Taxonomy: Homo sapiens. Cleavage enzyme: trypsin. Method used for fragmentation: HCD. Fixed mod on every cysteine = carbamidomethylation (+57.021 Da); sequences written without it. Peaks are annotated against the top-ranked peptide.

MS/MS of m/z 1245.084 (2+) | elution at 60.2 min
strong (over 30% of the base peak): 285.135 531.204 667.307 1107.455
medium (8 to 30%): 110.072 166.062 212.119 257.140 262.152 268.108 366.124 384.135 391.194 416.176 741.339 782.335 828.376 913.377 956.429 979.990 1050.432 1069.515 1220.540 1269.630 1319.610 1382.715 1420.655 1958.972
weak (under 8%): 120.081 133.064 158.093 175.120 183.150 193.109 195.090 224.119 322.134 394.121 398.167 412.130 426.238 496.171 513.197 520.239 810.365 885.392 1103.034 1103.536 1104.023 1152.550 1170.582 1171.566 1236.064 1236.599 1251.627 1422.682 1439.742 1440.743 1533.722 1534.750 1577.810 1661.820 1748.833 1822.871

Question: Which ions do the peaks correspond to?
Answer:
* 531.20 = b4
* 285.14 = b2
* 667.31 = y5
* 1107.46 = y9
* 110.07 = imm. H
* 1220.54 = y10
* 262.15 = y2
* 416.18 = b3
* 1069.52 = b10
* 1958.97 = y18
* 1420.66 = y12
* 1382.72 = b13
* 782.34 = y6
* 1269.63 = b12
* 913.38 = y7
* 979.99 = y18++
* 384.14 = HMD internal
* 956.43 = b9
* 1050.43 = y8
* 1319.61 = y11
* 391.19 = y3
* 257.14 = a2
* 741.34 = b6
* 828.38 = b7
* 1251.63 = b12-H2O
* 175.12 = y1
* 885.39 = b8
* 1103.54 = y20++ iso1
* 120.08 = imm. F
* 1822.87 = b17
* 520.24 = y4
* 1748.83 = y16
* 398.17 = b3-H2O
* 810.37 = b7-H2O
* 513.20 = b4-H2O
* 426.24 = PLSGA internal
* 1103.03 = y20++
* 1171.57 = y21++
* 1440.74 = b14 iso1
* 195.09 = GH internal
* 158.09 = y1-NH3
* 1152.55 = b11-H2O
* 1439.74 = b14

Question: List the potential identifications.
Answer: FHMDPLSGAITVIGHMDFEESR, probability 99%

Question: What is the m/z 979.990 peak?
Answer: The identity of the m/z 979.990 peak is y18++: the last 18 residues (PLSGAITVIGHMDFEESR), charge 2+.

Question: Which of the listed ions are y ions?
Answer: y1, y2, y3, y4, y5, y6, y7, y8, y9, y10, y11, y12, y16, y18, y20 and y21.